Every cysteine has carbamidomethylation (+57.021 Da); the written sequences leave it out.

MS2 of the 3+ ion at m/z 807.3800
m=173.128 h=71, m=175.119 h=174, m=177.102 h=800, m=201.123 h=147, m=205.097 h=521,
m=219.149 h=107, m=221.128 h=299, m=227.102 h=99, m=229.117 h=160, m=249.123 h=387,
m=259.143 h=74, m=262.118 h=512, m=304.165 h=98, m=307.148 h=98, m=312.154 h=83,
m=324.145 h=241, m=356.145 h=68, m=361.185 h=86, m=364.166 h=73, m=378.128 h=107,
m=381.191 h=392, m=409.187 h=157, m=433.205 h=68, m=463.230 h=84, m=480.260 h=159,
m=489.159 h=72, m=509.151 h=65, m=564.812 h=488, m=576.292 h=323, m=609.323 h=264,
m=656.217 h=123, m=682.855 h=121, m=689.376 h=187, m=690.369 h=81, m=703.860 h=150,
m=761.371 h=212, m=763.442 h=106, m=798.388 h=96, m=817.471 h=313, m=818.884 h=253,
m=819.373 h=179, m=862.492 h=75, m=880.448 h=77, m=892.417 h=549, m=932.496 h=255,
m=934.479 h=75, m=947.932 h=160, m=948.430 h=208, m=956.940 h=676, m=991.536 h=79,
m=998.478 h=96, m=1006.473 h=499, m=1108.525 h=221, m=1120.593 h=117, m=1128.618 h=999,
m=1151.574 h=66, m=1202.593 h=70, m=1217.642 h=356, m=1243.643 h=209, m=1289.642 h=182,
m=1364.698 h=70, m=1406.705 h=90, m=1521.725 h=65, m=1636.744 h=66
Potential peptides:
  GFGFVEFDDYDPVDKICLQR [0.99]
Monoisotopic mass: 2419.1154 Da; Share of listed intensity explained: 68%; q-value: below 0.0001; Protein: RRM domain-containing protein (100123675, A0A7M7PZM6); Neutral mass: 2419.118 Da
Marked peaks: 175.119 y1 +R | 576.292 y4 +CLQ | 689.376 y5 +I | 817.471 y6 +K | 932.496 y7 +D | 1128.618 y9 +PV | 564.812 y9^2 | 1243.643 y10 +D | 1406.705 y11 +Y | 703.860 y11^2 | 1521.725 y12 +D | 761.371 y12^2 | 818.884 y13^2 +D | 892.417 y14^2 +F | 956.940 y15^2 +E | 1006.473 y16^2 +V | 1108.525 y18^2 +GF | 205.097 b2 +GF | 262.118 b3 +G | 409.187 b4 +F | 947.932 y15-H2O^2 | 948.430 y15-NH3^2 | 177.102 a2 | 381.191 a4 | 201.123 int(VE-CO) | 229.117 int(VE) | 304.165 int(GFV) | 312.154 int(DPV) | 378.128 int(FDD) | 433.205 int(GFVE) | 509.151 int(DDYD)

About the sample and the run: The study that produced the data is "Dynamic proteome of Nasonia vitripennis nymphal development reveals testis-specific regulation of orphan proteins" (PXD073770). The sample was sourced from Nasonia vitripennis. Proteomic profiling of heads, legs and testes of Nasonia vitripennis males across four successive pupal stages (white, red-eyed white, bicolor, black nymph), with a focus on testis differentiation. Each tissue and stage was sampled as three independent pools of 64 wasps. Peptides were produced with trypsin as the protease. The instrument in this experiment was Q Exactive HF.